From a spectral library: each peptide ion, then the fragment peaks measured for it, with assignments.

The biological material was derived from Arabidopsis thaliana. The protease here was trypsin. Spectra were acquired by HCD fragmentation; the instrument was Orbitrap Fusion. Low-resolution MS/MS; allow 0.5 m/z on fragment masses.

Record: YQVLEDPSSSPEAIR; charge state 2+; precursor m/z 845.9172
201.11 3
213.15 5
227.09 3
243.23 3
244.25 5
258.12 4
275.06 12 b2-NH3
285.29 3
288.22 5 y2
292.15 65 b2
293.14 8
341.19 3
342.25 3
358.09 4
359.27 5 y3
374.25 4 b3-NH3
376.39 5
383.22 5
384.09 3
385.13 4
391.30 26 b3
392.26 4 b3 13C
400.17 3
406.26 4
457.44 5
458.77 3
470.20 3
472.32 7
476.22 4
504.38 5 b4
505.42 3
550.31 3
559.02 3
567.45 4 y5-H2O
569.29 3
585.42 14 y5
586.85 6
588.37 5
595.35 3
647.42 3
658.56 4
672.45 5 y6
699.43 3
728.54 3
731.39 3 b6-NH3
741.62 3 y7-H2O
759.54 4 y7
760.35 4
781.62 7
828.59 6
913.71 4
926.67 6 y9-NH3
943.71 100 y9
944.64 45 y9 13C
945.46 5
946.33 3
947.64 3
1058.78 25 y10
1060.02 12
1187.84 22 y11
1188.80 10 y11 13C
1300.92 20 y12
1301.90 13 y12 13C
1399.93 15 y13
Conf.: very high

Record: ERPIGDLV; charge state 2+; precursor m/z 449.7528
201.13 4
211.22 1
225.65 2
226.20 1
229.19 8
230.18 1
231.15 5 y2
240.23 2
263.11 3
268.22 2 b2-H2O
269.13 7 b2-NH3
284.15 1
286.25 6 b2
287.16 1
325.17 1
335.28 2
339.20 2
346.23 1
353.06 1
359.39 1
366.15 2
368.45 2
377.20 2
379.98 1
383.28 5 b3
384.20 1 b3 13C
385.12 1
405.18 1
406.89 1
421.19 2
422.32 1
432.12 2
468.38 4 a4
470.49 2
478.32 3 b4-H2O
479.20 3
496.44 4 b4
497.42 2 b4 13C
501.20 1
507.35 1
535.35 2 b5-H2O
536.35 2
539.41 4
553.36 3 b5
563.36 1
564.64 3
567.51 2
570.52 1
571.57 1
596.50 5
597.50 2
650.43 11 b6-H2O
651.42 7
652.72 2
667.97 2
668.48 100 b6
669.55 49 b6 13C
671.23 1
753.62 4
754.60 2
763.55 3 b7-H2O
764.47 3 b7-NH3
781.59 19 b7
782.75 10 b7 13C
Conf.: very high

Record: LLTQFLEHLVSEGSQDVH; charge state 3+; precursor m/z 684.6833
227.21 74 b2
230.17 42
255.18 41 y2
263.18 33
356.35 18
370.17 29 y3
377.33 18
482.90 40
484.40 20
488.21 18
490.23 27
492.17 26 b8++
516.14 17
525.75 18
539.37 21 b9-H2O++
548.26 17 b9++
585.36 23 y5
586.45 17
589.24 19
603.75 19
604.56 30 y11++
619.30 23
623.36 23
642.49 52 y6
643.59 20 y6 13C
656.46 18
659.81 17
667.39 22
669.14 21 y12++
672.88 19
698.13 18
730.26 17
756.55 31
757.60 18
771.56 17 y7
799.39 97 y14++
827.68 18
840.48 20 y8-H2O
841.55 17
849.54 37
850.60 29
854.57 43
858.55 100 y8
859.59 34 y8 13C
863.38 19 y15++
869.55 41
870.48 22
904.70 19 y16-H2O++
913.60 80 y16++
914.31 83
915.43 18
957.58 48 y9
958.52 42
968.71 25
969.79 17
970.78 20
974.58 22
975.64 21
992.62 19
1035.59 34
1070.64 31 y10
1205.81 54
1206.64 31
1207.63 41 y11
Conf.: very high